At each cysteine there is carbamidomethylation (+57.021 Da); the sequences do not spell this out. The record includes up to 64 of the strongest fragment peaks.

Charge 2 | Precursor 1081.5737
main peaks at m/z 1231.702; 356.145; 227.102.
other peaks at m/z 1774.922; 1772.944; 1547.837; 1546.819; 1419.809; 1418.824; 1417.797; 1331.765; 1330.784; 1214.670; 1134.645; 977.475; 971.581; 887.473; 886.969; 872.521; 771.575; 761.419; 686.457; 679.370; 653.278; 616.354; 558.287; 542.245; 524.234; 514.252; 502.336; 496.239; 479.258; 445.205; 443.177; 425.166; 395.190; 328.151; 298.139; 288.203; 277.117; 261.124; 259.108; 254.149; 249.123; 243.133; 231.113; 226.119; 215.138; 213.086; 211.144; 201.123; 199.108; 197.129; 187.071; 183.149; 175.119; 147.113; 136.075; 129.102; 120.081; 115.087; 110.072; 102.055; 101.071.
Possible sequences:
1) EFIPEESVPYVGEALTILR | 99%
Modified residues: none; Elemental formula: C100H156N22O31; Calculated mass: 2161.1307 Da; Neutral mass: 2161.133 Da; Order taken from the database: E1-F2, P4-E5, G12-E13, A14-L15, T16-I17
Fragment assignments: 102.055 = a1; 120.081 = Imm-F; 136.075 = Imm-Y; 175.119 = y1; 183.149 = int. IP-CO; 187.071 = int. GE; 197.129 = int. VP; 199.108 = int. PE-CO; 211.144 = int. IP; 215.138 = int. LT; 227.102 = int. PE; 249.123 = a2; 259.108 = b2-H2O; 261.124 = int. PY; 277.117 = b2; 288.203 = y2; 356.145 = int. PEE; 443.177 = int. PEES; 502.336 = y4; 542.245 = int. PEESV; 616.354 = y11 2+; 686.457 = y6; 872.521 = y8; 886.969 = y16 2+; 887.473 = y16 2+ 13C; 971.581 = y9; 1134.645 = y10; 1214.670 = y11-NH3; 1231.702 = y11; 1330.784 = y12; 1417.797 = y13; 1546.819 = y14; 1772.944 = y16

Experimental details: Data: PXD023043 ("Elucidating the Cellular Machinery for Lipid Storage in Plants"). organism=Nicotiana benthamiana. The study searches for proteins that interact with lipid droplet biogenesis factors in plants. GFP-tagged Arabidopsis LDIP and SEIPIN1 (with or without co-expressed LEC2) or free GFP were transiently expressed in Nicotiana benthamiana leaves and captured on GFP-Trap beads, and co-purified proteins were identified by mass spectrometry. Sample conditions: material: leaf GFP affinity capture eluate; extract: GFP-Trap pull-down, in-gel trypsin digest. The proteins had been digested by trypsin. The mass spectrometer was Q Exactive.